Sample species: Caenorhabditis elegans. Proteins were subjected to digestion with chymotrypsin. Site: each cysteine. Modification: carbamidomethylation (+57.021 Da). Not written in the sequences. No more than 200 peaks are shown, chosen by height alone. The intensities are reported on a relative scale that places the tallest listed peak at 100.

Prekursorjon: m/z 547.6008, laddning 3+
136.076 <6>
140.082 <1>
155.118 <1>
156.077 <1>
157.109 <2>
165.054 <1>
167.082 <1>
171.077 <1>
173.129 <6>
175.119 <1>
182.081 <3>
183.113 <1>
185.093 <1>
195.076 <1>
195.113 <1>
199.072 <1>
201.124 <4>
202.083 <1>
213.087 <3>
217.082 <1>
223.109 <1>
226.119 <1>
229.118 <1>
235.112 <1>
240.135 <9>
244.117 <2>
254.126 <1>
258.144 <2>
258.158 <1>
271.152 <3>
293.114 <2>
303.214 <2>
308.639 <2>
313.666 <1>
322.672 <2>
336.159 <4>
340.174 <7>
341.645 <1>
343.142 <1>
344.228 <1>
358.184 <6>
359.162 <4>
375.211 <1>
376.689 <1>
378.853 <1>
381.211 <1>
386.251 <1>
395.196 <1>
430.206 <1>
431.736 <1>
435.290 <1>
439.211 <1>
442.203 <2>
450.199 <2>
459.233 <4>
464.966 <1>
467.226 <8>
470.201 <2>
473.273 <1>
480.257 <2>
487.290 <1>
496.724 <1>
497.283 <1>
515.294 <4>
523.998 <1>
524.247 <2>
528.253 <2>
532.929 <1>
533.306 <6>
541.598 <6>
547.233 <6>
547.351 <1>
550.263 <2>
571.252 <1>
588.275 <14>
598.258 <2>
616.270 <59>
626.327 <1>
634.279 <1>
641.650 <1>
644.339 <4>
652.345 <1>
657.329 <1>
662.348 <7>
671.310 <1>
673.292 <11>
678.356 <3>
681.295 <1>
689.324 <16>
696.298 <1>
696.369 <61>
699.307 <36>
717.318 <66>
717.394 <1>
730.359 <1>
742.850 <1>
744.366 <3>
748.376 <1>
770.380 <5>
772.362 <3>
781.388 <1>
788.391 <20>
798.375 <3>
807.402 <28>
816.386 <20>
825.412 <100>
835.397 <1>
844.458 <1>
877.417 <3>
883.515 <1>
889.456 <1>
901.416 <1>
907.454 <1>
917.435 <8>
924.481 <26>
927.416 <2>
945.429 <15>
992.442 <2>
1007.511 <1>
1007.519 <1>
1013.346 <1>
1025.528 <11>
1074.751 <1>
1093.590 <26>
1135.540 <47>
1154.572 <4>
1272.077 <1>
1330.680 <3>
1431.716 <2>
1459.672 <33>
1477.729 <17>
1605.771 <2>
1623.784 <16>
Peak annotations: 136.076 is immonium Y | 173.129 is int. TV-28 | 182.081 is y1 | 183.113 is int. TV-18 | 199.072 is int. SE-18 | 201.124 is int. TV | 202.083 is int. NS | 217.082 is int. SE | 229.118 is int. VE | 235.112 is b4-18^2+ | 240.135 is int. EK-18 | 244.117 is b4^2+ | 254.126 is b2-17 | 258.144 is int. EK | 258.158 is int. TR | 271.152 is b2 | 293.114 is y2-18 | 308.639 is b5^2+ | 340.174 is b3-18 | 358.184 is b3 | 359.162 is b6^2+ | 386.251 is int. KTR | 450.199 is y3-17 | 467.226 is y3 | 470.201 is b4-17 | 515.294 is int. EKTR | 541.598 is precursor-18^3+ | 550.263 is y4-18 | 588.275 is a5 | 598.258 is b5-18 | 616.270 is b5 | 657.329 is b11-17^2+ | 678.356 is y5-18 | 689.324 is a6 | 696.369 is y5 | 699.307 is b6-18 | 717.318 is b6 | 730.359 is b12^2+ | 742.850 is y12^2+ | 788.391 is a7 | 798.375 is b7-18 | 807.402 is y6-18 | 816.386 is b7 | 825.412 is y6 | 907.454 is y7-17 | 917.435 is a8 | 924.481 is y7 | 927.416 is b8-18 | 945.429 is b8 | 1007.511 is y8-18 | 1025.528 is y8 | 1154.572 is y9 | 1330.680 is b11
Candidate sequences:
1. RNSEETVEKTREY, 99%
Calculated monoisotopic mass: 1639.7802 Da; Precursor mass error: +0.2 ppm; Share of listed intensity explained: 68%; Protein's organism: Caenorhabditis elegans; Precursor neutral mass: 1639.781 Da